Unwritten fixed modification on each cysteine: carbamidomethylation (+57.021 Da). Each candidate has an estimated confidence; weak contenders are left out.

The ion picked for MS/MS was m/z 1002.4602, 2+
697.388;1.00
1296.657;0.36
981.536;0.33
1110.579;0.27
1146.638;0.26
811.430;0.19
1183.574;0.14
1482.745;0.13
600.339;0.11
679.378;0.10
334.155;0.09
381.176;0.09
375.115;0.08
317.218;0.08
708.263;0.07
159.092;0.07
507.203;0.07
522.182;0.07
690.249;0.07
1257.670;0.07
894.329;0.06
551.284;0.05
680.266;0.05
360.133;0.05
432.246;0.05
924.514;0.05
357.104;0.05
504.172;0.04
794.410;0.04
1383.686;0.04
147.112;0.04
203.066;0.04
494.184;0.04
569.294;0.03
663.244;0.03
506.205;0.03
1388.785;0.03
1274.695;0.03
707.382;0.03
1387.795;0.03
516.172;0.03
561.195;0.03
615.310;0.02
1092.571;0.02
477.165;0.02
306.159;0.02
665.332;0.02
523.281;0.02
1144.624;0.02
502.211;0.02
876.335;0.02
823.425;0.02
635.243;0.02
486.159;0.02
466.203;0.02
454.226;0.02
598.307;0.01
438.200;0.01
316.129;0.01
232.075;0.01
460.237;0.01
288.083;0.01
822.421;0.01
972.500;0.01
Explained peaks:
* 147.112 = y1
* 159.092 = Imm-W
* 203.066 = b2
* 288.083 = int DGD
* 306.159 = int FW-CO
* 316.129 = int WE
* 317.218 = y3
* 334.155 = int FW
* 357.104 = b4-H2O
* 375.115 = b4
* 381.176 = int PPAD
* 432.246 = y4
* 438.200 = int PPADG
* 502.211 = int WWE
* 504.172 = b5-H2O
* 506.205 = int GDFW
* 522.182 = b5
* 551.284 = int PPADGI
* 600.339 = y6
* 679.378 = y7-H2O
* 680.266 = a6
* 690.249 = b6-H2O
* 697.388 = y7
* 708.263 = b6
* 794.410 = y8-NH3
* 811.430 = y8
* 876.335 = b7-H2O
* 924.514 = y9
* 981.536 = y10
* 1092.571 = y11-H2O
* 1110.579 = y11
* 1296.657 = y12
* 1482.745 = y13
Sequence: SDGDFWWEGLNPPADGIK
How sure: confident, 99%
Modifications: none
Elemental formula: C92H126N22O29
Calculated mass: 2002.9061 Da
Share of listed intensity explained: 75%
Protein: phosphoenolpyruvate carboxykinase (GTP) (NEMVEDRAFT_v1g166171, A7S417)
Location: 360-377
Species: Nematostella vectensis
Peptide ends: one end was not made by the enzyme

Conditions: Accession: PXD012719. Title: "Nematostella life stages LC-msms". The biological source of the sample is Nematostella vectensis. The proteins had been digested by trypsin. Instrument | Q Exactive. These are deconvoluted peaks, so an ion of higher charge, the precursor included, can appear at its 1+ m/z.